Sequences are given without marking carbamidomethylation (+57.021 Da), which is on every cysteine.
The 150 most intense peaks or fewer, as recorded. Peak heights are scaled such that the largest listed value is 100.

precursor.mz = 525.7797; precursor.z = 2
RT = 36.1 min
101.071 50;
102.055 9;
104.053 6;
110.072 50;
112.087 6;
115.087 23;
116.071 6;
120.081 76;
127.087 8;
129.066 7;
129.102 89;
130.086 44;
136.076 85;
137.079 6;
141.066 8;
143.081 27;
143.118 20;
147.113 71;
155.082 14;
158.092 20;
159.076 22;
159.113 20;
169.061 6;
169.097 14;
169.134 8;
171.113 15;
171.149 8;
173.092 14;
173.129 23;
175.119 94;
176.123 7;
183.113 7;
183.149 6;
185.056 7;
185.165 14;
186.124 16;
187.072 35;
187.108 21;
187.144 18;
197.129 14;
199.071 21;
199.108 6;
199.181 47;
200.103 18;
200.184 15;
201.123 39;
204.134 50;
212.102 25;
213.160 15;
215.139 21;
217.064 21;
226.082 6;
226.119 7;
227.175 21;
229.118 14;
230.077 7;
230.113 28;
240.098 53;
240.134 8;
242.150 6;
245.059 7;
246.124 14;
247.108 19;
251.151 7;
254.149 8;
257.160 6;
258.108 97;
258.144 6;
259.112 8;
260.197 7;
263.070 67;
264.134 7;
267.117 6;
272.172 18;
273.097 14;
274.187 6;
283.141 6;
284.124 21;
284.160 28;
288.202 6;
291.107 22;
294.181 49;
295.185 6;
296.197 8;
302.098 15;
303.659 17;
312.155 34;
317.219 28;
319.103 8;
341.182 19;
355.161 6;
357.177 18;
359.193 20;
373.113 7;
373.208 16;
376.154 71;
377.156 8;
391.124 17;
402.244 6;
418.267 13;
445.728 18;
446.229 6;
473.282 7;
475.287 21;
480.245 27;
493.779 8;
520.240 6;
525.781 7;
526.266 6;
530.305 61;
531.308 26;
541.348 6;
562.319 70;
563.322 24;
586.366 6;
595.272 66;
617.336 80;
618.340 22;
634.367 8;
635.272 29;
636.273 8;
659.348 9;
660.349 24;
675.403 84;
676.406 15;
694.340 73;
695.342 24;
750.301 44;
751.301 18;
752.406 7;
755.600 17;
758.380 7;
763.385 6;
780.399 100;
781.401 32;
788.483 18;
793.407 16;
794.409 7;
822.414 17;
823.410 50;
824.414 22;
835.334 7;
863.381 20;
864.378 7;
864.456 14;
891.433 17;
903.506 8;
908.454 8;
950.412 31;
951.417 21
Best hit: M[+15.9949]DIISGTLGK
ID confidence: 99%
Modified residues: oxidation on M1 | Elemental formula: C44H79N11O16S | Precursor error: +2.0 ppm | Explained intensity: 24% | Bond coverage: 9 of 9 | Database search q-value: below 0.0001 | Residues the ladder does not order: none
Fragment ions: 104.053 is immonium M | 129.102 is y1-H2O | 130.086 is y1-NH3 | 147.113 is y1 | 186.124 is y2-H2O | 187.108 is y2-NH3 | 199.071 is b2-CH4SO | 204.134 is y2 | 245.059 is b2-H2O | 263.070 is b2 | 312.155 is b3-CH4SO | 317.219 is y3 | 376.154 is b3 | 377.156 is b3 M+1 | 418.267 is y4 | 475.287 is y5 | 493.779 is p-CH4SO²⁺ | 525.781 is p²⁺ | 562.319 is y6 | 563.322 is y6 M+1 | 675.403 is y7 | 676.406 is y7 M+1 | 788.483 is y8 | 903.506 is y9

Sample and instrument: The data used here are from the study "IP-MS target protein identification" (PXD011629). Experimental condition: material: SDS-PAGE gel band of immunoprecipitate; treatment: immunoprecipitation with monoclonal antibody; extract: antibody pull-down, in-gel digest. The proteins underwent trypsin digestion. Method used for fragmentation: HCD.